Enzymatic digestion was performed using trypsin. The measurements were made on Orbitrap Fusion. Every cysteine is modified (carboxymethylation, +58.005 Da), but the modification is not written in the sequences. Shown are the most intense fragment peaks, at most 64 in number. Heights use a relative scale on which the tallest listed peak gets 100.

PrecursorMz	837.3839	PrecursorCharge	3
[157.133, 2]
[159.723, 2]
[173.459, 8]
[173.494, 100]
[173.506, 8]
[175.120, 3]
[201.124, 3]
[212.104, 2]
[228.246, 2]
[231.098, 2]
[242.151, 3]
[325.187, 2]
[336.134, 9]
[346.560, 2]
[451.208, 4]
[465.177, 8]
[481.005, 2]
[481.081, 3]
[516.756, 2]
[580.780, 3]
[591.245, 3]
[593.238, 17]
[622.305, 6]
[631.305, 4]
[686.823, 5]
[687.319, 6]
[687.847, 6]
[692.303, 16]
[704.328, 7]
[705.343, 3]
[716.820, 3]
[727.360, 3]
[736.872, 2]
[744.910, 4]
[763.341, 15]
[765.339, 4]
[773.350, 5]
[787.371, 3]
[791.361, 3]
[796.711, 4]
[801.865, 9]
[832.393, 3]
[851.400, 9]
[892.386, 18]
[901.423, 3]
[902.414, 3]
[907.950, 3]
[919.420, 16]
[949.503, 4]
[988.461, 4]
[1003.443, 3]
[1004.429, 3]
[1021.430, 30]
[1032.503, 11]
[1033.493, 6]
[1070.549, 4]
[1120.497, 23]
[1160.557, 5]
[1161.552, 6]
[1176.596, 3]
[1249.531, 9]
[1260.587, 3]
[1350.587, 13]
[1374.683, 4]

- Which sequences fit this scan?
  KM(ox)EADLSQLQTEVEEAVQECR [very strong]

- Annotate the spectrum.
  175.120: y1; 336.134: y2; 465.177: y3; 593.238: y4; 692.303: y5; 763.341: y6; 892.386: y7; 1021.430: y8; 1120.497: y9; 1249.531: y10; 1350.587: y11; 591.245: b5; 704.328: b6; 791.361: b7; 919.420: b8; 1032.503: b9; 516.756: b9++; 1160.557: b10; 580.780: b10++; 631.305: b11++; 727.360: b7-CH4SO; 773.350: b7-H2O; 451.208: b8-H2O++; 622.305: b11-H2O++; 686.823: b12-H2O++; 687.319: b12-NH3++; 201.124: internal LS; 231.098: internal TE; 242.151: internal QL; 1161.552: b10 isotope

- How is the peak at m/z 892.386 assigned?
  At m/z 892.386 the ion is y7, which denotes the last 7 residues (EAVQECR), charge 1+.

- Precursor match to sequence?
  m/z calculated: 837.3844. Resulting error: -0.5 ppm.

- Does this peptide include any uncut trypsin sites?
  1; cleavage was missed after K1.